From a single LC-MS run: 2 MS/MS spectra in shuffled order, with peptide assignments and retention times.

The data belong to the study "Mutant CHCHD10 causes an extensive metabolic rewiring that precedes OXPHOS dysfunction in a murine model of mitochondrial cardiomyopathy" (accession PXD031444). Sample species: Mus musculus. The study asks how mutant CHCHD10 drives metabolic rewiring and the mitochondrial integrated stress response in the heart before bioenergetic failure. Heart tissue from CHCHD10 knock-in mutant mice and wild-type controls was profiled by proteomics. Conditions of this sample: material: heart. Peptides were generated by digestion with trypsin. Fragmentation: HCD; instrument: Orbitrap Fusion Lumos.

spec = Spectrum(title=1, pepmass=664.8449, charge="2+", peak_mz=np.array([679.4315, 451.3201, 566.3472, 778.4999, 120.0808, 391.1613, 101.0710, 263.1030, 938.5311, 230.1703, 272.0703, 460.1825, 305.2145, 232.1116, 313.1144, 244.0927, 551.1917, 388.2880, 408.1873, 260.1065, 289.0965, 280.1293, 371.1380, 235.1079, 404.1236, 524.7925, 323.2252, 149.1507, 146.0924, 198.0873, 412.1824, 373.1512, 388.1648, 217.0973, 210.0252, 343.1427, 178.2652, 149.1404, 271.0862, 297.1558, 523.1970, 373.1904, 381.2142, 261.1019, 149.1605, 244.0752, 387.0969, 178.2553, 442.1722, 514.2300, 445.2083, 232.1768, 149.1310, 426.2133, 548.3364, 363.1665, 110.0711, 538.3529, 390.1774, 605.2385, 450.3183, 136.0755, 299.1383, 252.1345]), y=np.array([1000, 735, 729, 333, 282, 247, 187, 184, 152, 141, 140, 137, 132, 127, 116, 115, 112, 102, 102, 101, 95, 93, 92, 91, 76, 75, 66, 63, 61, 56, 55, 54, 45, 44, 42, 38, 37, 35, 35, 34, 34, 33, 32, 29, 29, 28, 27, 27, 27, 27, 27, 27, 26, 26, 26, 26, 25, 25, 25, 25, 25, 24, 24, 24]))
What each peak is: 101.0710 Imm-Q, 120.0808 Imm-F, 232.1116 internal-C(+57.02)V-CO, 235.1079 a2, 244.0927 internal-DQ, 260.1065 internal-C(+57.02)V, 261.1019 internal-QC(+57.02)-CO, 263.1030 b2, 289.0965 internal-QC(+57.02), 305.2145 cleaved tag, 363.1665 a3, 373.1512 b3-H2O, 373.1904 internal-C(+57.02)VL, 388.1648 internal-QC(+57.02)V, 391.1613 b3, 404.1236 internal-DQC(+57.02), 451.3201 y1, 523.1970 a4, 524.7925 y6-H2O++, 548.3364 y2-H2O, 551.1917 b4, 566.3472 y2, 679.4315 y3, 778.4999 y4, 938.5311 y5
Top hit: FDQC(+57.02)VLDK(+304.21)
Match confidence: confident
Eluted at 40.2 min

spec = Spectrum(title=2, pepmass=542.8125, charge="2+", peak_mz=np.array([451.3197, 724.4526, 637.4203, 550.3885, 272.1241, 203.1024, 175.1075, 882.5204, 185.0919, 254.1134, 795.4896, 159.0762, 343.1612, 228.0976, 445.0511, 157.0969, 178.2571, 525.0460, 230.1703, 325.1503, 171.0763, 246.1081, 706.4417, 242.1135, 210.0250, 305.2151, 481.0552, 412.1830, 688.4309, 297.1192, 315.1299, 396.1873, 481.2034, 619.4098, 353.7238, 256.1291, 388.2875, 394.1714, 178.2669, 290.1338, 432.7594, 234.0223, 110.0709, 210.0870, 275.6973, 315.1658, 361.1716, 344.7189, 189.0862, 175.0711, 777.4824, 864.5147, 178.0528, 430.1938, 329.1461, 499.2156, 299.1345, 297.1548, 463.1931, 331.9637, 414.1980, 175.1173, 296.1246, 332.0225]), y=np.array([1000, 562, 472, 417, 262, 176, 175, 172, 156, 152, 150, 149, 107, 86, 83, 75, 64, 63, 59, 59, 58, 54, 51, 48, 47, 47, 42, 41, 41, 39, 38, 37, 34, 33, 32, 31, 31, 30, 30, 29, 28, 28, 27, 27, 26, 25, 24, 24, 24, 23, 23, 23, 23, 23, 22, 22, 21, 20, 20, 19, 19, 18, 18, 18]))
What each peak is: 159.0762 internal-SA, 171.0763 internal-TS-H2O, 175.0711 internal-SS, 175.1075 a2, 185.0919 b2-H2O, 189.0862 internal-TS, 203.1024 b2, 228.0976 internal-SAS-H2O, 246.1081 internal-SAS, 272.1241 b3-H2O, 290.1338 b3, 305.2151 cleaved tag, 343.1612 b4-H2O, 353.7238 y4-H2O++, 361.1716 b4, 430.1938 b5-H2O, 432.7594 y6-H2O++, 451.3197 y1, 550.3885 y2, 619.4098 y3-H2O, 637.4203 y3, 706.4417 y4-H2O, 724.4526 y4, 777.4824 y5-H2O, 795.4896 y5, 864.5147 y6-H2O, 882.5204 y6
Top hit: TTSASSVK(+304.21)
Match confidence: confident
Eluted at 11.6 min